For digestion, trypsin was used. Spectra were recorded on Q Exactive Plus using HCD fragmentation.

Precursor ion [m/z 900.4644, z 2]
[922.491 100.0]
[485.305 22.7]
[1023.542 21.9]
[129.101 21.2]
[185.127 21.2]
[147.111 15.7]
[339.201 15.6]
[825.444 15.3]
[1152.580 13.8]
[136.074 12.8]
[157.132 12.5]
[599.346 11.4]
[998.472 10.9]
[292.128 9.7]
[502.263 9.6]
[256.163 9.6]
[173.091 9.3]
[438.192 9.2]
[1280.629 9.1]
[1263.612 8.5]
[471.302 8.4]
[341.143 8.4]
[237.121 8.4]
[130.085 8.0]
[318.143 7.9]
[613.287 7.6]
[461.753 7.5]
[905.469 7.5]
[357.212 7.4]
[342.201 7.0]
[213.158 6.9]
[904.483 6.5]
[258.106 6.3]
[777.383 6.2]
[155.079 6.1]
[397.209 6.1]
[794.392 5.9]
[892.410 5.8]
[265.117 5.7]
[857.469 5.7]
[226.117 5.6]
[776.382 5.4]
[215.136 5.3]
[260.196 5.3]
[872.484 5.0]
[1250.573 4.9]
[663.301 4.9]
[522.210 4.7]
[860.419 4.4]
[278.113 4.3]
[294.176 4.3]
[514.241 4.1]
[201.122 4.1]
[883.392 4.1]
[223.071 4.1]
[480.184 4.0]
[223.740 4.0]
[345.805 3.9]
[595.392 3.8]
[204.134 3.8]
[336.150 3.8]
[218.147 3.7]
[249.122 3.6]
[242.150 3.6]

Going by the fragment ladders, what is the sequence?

Converting the precursor at m/z 900.4644 (2+) to neutral mass gives 1798.914 Da.

Here is the y series, read from the C-terminus and starting from water plus a proton (19.018):
y1 147.111: +128.093 = K
y2 260.196: +113.085 = L/I
y4 485.305: +225.109 = a gap, perhaps P + Q
y5 599.346: +114.041 = N
y7 825.444: +226.098 = a gap, perhaps E + P
y8 922.491: +97.047 = P
y9 1023.542: +101.051 = T
y10 1152.580: +129.038 = E
y11 1280.629: +128.049 = Q
Beyond the last y ion, up to the whole peptide (MH+): 519.29 = a gap that this step does not resolve

Stepping through the b ions from the N-terminus, beginning from a proton (1.007):
b2 185.127: +184.120 = a gap, perhaps A + L/I
b3 256.163: +71.036 = A
b4 357.212: +101.049 = T
b? 777.383: +420.171 = a gap that this step does not resolve

Across the two ladders, b 357.212 to the complement of y 1280.629: 163.09 = Y

So far the sequence reads [184.120 Da]ATYQETP[226.098 Da]N[225.109 Da]LK, with masses in place of the unread parts. L = Leu or Ile.

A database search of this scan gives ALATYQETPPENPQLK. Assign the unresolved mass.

AL accounts for the 184.120 gap (calc. 184.121).
PE accounts for the 226.098 gap (calc. 226.095).
PQ accounts for the 225.109 gap (calc. 225.111).
Whole peptide: calculated 1798.910 Da, measured 1798.914.

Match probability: 0.99
Assigned peaks: 147.111 y1+, 260.196 y2+, 485.305 y4+, 599.346 y5+, 825.444 y7+, 922.491 y8+, 461.753 y8++, 1023.542 y9+, 1152.580 y10+, 1280.629 y11+, 185.127 b2+, 256.163 b3+, 357.212 b4+, 777.383 b7+, 129.101 y1-H2O+, 130.085 y1-NH3+, 904.483 y8-H2O+, 905.469 y8-NH3+, 1263.612 y11-NH3+, 339.201 b4-H2O+, 502.263 b5-H2O+, 860.419 b8-H2O+, 157.132 a2+, 155.079 int(AT-H2O), 173.091 int(AT), 226.117 int(PQ), 237.121 int(TY-CO), 242.150 int(QL), 258.106 int(QE), 265.117 int(TY), 292.128 int(YQ), 318.143 int(ATY-H2O), 336.150 int(ATY), 341.143 int(PEN), 438.192 int(PPEN), 663.301 int(PPENPQ), 136.074 Y immonium